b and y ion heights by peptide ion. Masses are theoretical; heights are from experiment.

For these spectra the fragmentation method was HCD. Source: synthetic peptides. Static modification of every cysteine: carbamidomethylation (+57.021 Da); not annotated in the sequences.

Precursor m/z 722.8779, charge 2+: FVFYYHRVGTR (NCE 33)
* 175.119; 69 <y1>
* 247.144; 100 <b2>
* 276.167; 8 <y2>
* 333.188; 20 <y3>
* 363.212; 10 <y6²⁺>
* 394.213; 51 <b3>
* 432.257; 32 <y4>
* 444.744; 11 <y7²⁺>
* 526.275; 21 <y8²⁺>
* 557.276; 8 <b4>
* 588.358; 5 <y5>
* 599.809; 58 <y9²⁺>
* 649.344; 23 <y10²⁺>
* 720.339; 3 <b5>
* 725.417; 13 <y6>
* 857.398; 7 <b6>
* 888.480; 11 <y7>
* 1013.499; 12 <b7>
* 1051.543; 7 <y8>
* 1112.568; 3 <b8>
* 1198.612; 12 <y9>
* 1270.637; 9 <b10>

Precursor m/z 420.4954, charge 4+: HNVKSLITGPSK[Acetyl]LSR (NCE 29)
* 175.119; 22 <y1>
* 188.121; 2 <y3²⁺>
* 252.109; 18 <b2>
* 262.151; 64 <y2>
* 273.174; 6 <y4²⁺>
* 340.198; 9 <b6²⁺>
* 351.178; 16 <b3>
* 365.216; 11 <y6²⁺>
* 375.235; 100 <y3>
* 396.740; 2 <b7²⁺>
* 444.251; 2 <y8²⁺>
* 475.775; 17 <b9²⁺>
* 479.272; 5 <b4>
* 524.301; 8 <b10²⁺>
* 545.341; 32 <y4>
* 567.817; 22 <b11²⁺>
* 632.373; 39 <y5>
* 679.389; 5 <b6>
* 729.425; 2 <y6>
* 792.473; 7 <b7>
* 887.495; 2 <y8>
* 893.520; 5 <b8>
* 950.542; 8 <b9>

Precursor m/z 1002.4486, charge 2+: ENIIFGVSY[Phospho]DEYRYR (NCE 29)
* 175.119; 12 <y1>
* 244.093; 76 <b2>
* 338.182; 13 <y2>
* 357.177; 100 <b3>
* 470.261; 24 <b4>
* 494.283; 6 <y3>
* 616.243; 6 <y8²⁺>
* 617.329; 8 <b5>
* 657.347; 16 <y4>
* 665.777; 4 <y9²⁺>
* 674.351; 5 <b6>
* 694.288; 20 <y10²⁺>
* 767.822; 55 <y11²⁺>
* 773.419; 5 <b7>
* 786.389; 34 <y5>
* 824.364; 42 <y12²⁺>
* 880.906; 22 <y13²⁺>
* 901.416; 9 <y6>
* 937.927; 10 <y14²⁺>
* 1144.446; 13 <y7>
* 1231.478; 48 <y8>
* 1330.546; 11 <y9>
* 1387.568; 58 <y10>
* 1534.636; 47 <y11>
* 1647.720; 10 <y12>

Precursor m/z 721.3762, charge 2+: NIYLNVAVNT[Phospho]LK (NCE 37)
* 147.113; 14 <y1>
* 228.134; 100 <b2>
* 260.197; 19 <y2>
* 391.198; 71 <b3>
* 555.254; 10 <y4>
* 654.322; 17 <y5>
* 725.359; 37 <y6>
* 824.428; 12 <y7>
* 938.471; 17 <y8>
* 1051.555; 10 <y9>
* 1214.618; 11 <y10>

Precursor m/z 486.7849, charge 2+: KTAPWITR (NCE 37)
* 175.119; 21 <y1>
* 230.150; 4 <b2>
* 276.167; 7 <y2>
* 301.187; 4 <b3>
* 336.695; 20 <y5²⁺>
* 389.251; 13 <y3>
* 575.330; 20 <y4>
* 672.383; 100 <y5>
* 743.420; 80 <y6>
* 844.468; 96 <y7>

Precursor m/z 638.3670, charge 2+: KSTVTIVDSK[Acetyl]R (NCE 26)
* 175.119; 4 <y1>
* 216.134; 15 <b2>
* 317.182; 5 <b3>
* 416.250; 17 <b4>
* 432.257; 29 <y3>
* 517.298; 12 <b5>
* 547.283; 26 <y4>
* 630.382; 24 <b6>
* 646.352; 51 <y5>
* 729.451; 10 <b7>
* 759.436; 37 <y6>
* 844.477; 21 <b8>
* 860.484; 100 <y7>
* 959.552; 26 <y8>
* 1060.600; 45 <y9>
* 1147.632; 72 <y10>

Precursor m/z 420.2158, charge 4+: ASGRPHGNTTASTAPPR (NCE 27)
* 159.076; 3 <b2>
* 175.119; 18 <y1>
* 185.116; 19 <y3²⁺>
* 220.634; 3 <y4²⁺>
* 271.158; 1 <y5²⁺>
* 272.172; 18 <y2>
* 303.659; 1 <b6²⁺>
* 369.224; 100 <y3>
* 372.199; 4 <b4>
* 389.191; 7 <b8²⁺>
* 437.213; 1 <b14³⁺>
* 439.715; 12 <b9²⁺>
* 440.262; 23 <y4>
* 490.239; 20 <b10²⁺>
* 525.757; 26 <b11²⁺>
* 536.273; 1 <y16³⁺>
* 541.309; 10 <y5>
* 569.273; 8 <b12²⁺>
* 606.311; 5 <b6>
* 619.797; 3 <b13²⁺>
* 628.341; 5 <y6>
* 663.332; 3 <b7>
* 699.378; 1 <y7>
* 777.375; 3 <b8>
* 878.423; 1 <b9>
* 979.470; 2 <b10>
* 1050.508; 2 <b11>

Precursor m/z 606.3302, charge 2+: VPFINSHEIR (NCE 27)
* 175.119; 5 <y1>
* 197.128; 10 <b2>
* 288.203; 9 <y2>
* 344.197; 6 <b3>
* 378.193; 1 <y6²⁺>
* 417.246; 4 <y3>
* 434.735; 3 <y7²⁺>
* 457.281; 2 <b4>
* 508.270; 12 <y8²⁺>
* 554.305; 3 <y4>
* 556.796; 100 <y9²⁺>
* 571.324; 1 <b5>
* 641.337; 7 <y5>
* 755.379; 17 <y6>
* 868.464; 15 <y7>
* 1015.532; 23 <y8>

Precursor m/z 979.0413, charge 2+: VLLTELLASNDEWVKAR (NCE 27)
* 175.119; 12 <y1>
* 213.160; 22 <b2>
* 246.156; 16 <y2>
* 326.244; 10 <b3>
* 374.251; 25 <y3>
* 427.292; 8 <b4>
* 473.319; 9 <y4>
* 556.334; 29 <b5>
* 659.399; 10 <y5>
* 669.418; 40 <b6>
* 701.378; 9 <y12²⁺>
* 765.899; 6 <y13²⁺>
* 782.502; 17 <b7>
* 788.441; 15 <y6>
* 816.423; 29 <y14²⁺>
* 853.539; 15 <b8>
* 872.965; 35 <y15²⁺>
* 903.468; 11 <y7>
* 929.507; 7 <y16²⁺>
* 940.571; 2 <b9>
* 1017.511; 27 <y8>
* 1104.543; 72 <y9>
* 1169.641; 2 <b11>
* 1175.580; 100 <y10>
* 1288.664; 53 <y11>
* 1298.684; 2 <b12>
* 1401.749; 19 <y12>
* 1530.791; 8 <y13>
* 1631.839; 6 <y14>
* 1782.964; 2 <b16>

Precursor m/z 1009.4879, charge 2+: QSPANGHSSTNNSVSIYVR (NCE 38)
* 175.119; 62 <y1>
* 216.098; 15 <b2>
* 274.187; 17 <y2>
* 437.251; 38 <y3>
* 550.335; 16 <y4>
* 637.367; 47 <y5>
* 732.365; 14 <y13²⁺>
* 736.435; 13 <y6>
* 760.876; 4 <y14²⁺>
* 823.467; 24 <y7>
* 901.943; 20 <y17²⁺>
* 937.510; 22 <y8>
* 1051.553; 28 <y9>
* 1152.601; 31 <y10>
* 1239.633; 60 <y11>
* 1326.665; 100 <y12>
* 1463.724; 22 <y13>
* 1520.745; 6 <y14>

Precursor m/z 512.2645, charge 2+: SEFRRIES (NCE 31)
* 106.050; 4 <y1>
* 217.082; 21 <b2>
* 235.092; 1 <y2>
* 338.680; 9 <b5²⁺>
* 395.222; 5 <b6²⁺>
* 404.227; 68 <y6²⁺>
* 459.743; 29 <b7²⁺>
* 468.749; 100 <y7²⁺>

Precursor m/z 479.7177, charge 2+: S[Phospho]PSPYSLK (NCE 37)
* 147.113; 100 <y1>
* 260.197; 33 <y2>
* 265.058; 28 <b2>
* 304.176; 19 <y5²⁺>
* 347.229; 70 <y3>
* 352.090; 6 <b3>
* 396.219; 6 <y7²⁺>
* 510.292; 40 <y4>
* 607.345; 99 <y5>
* 694.377; 10 <y6>